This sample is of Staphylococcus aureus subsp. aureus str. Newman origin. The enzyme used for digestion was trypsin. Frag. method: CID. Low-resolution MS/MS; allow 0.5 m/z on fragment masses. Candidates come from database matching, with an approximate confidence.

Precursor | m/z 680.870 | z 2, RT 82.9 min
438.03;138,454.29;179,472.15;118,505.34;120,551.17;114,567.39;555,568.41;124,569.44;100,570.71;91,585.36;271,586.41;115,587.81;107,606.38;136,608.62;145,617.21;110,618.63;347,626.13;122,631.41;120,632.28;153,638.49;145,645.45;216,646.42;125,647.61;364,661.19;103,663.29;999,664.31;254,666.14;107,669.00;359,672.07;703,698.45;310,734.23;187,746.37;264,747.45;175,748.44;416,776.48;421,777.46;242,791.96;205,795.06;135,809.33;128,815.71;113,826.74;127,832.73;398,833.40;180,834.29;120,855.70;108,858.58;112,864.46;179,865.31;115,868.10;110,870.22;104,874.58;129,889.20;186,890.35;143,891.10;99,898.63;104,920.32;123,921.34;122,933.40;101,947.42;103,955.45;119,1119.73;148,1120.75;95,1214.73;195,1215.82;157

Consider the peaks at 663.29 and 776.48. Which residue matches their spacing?
The interval measures 113.19 and matches leucine or isoleucine (L/I), residue mass 113.08.

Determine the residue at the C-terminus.
Lysine, written K.

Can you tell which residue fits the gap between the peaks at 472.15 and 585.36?
That is a gap of 113.21, so it matches leucine or isoleucine (L/I) (residue mass 113.08).

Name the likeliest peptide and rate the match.
1) (+57.02)-ALETLLGTDSGVK (good)

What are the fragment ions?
{"y5+": 505.34, "y6+ +T": 606.38, "y7+ +G": 663.29, "y8+ +L": 776.48, "y11+ +ETL": 1119.73, "b4+": 472.15, "b5+ +L": 585.36, "b6+ +L": 698.45, "b4-H2O+": 454.29, "b5-H2O+": 567.39, "b12+ or y12-H2O+": 1214.73, "prec-H2O++": 672.07, "b5-H2O+ M+1": 568.41, "b5+ M+1": 586.41, "y7+ M+1": 664.31, "y8+ M+1": 777.46, "y11+ M+1": 1120.75}

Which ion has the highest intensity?
The ion observed at m/z 663.29 is y7+. It represents the last 7 residues (GTDSGVK), charge 1+.